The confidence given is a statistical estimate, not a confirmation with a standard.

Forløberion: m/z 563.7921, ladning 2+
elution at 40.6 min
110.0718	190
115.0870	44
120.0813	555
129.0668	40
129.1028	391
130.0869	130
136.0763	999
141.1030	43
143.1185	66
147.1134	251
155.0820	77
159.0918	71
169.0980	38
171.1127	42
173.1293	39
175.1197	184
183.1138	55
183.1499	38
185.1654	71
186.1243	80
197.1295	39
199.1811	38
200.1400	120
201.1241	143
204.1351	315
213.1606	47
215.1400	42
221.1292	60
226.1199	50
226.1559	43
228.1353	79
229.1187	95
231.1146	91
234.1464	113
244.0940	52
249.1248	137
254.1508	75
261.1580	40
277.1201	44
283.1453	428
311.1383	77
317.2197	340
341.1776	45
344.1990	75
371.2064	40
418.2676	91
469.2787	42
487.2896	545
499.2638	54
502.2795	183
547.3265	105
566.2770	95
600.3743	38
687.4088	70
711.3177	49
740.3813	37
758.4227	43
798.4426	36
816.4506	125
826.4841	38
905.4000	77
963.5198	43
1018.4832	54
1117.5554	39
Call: YFESIPGVSK
Confidence: 0.70
Other candidates: YFESLPGVSK (confidence 0.30)
Precursor neutral mass: 1125.570 Da
Fragment ions under the best match: 136.0763 (immonium Y), 120.0813 (immonium F), 487.2896 (y5), 283.1453 (a2), 129.1028 (y1-H2O), 147.1134 (y1), 201.1241 (int(SI)), 249.1248 (int(FE-CO)), 130.0869 (y1-NH3), 816.4506 (y8), 234.1464 (y2), 155.0820 (int(PG)), 311.1383 (b2), 254.1508 (int(PGV)), 687.4088 (y7), 183.1138 (int(SI-H2O)), 277.1201 (int(FE)), 963.5198 (y9), 469.2787 (y5-H2O), 173.1293 (int(SI-CO)), 600.3743 (y6), 798.4426 (y8-H2O)

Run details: Digestion: trypsin. Frag. method: HCD.